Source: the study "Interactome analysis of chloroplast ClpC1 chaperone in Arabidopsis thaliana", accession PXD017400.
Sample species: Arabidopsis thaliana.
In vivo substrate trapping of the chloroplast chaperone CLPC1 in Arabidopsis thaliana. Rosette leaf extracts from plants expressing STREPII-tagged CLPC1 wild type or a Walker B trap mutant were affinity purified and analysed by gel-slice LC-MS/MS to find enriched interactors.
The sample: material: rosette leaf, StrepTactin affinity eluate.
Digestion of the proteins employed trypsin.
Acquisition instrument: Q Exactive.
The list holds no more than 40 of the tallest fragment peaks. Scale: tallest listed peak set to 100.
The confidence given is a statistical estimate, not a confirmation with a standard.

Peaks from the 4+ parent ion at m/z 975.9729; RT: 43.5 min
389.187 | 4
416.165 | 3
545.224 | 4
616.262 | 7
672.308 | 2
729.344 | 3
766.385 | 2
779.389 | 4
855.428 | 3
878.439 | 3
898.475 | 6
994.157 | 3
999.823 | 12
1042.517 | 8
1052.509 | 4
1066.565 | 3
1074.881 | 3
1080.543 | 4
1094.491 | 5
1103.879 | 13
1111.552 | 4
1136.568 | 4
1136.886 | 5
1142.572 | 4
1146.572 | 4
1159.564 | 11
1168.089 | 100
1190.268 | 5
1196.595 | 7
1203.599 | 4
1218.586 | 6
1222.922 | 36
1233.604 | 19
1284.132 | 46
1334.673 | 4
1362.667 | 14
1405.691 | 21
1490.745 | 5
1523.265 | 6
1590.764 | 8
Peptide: SAAE[Carbamidomethyl]EALQSFSGVTMPNAEQPFRLNWASFSTGEKR
Confidence in the match: 15%
Other contenders: SAAEE[Carbamidomethyl]ALQSFSGVTMPNAEQPFRLNWASFSTGEKR - 15%; [Carbamidomethyl]-SAAEEALQSFSGVTMPNAEQPFRLNWASFSTGEKR - 10%
Measured neutral mass: 3899.862 Da
Peak assignments, taking the likeliest candidate: 389.19 internal GVTM, 545.22 b5, 616.26 b6, 729.34 b7, 898.48 y15^2, 1159.56 y20-NH3^2, 1168.09 y20^2, 1233.60 y21^2, 1284.13 y22^2, 1405.69 y25^2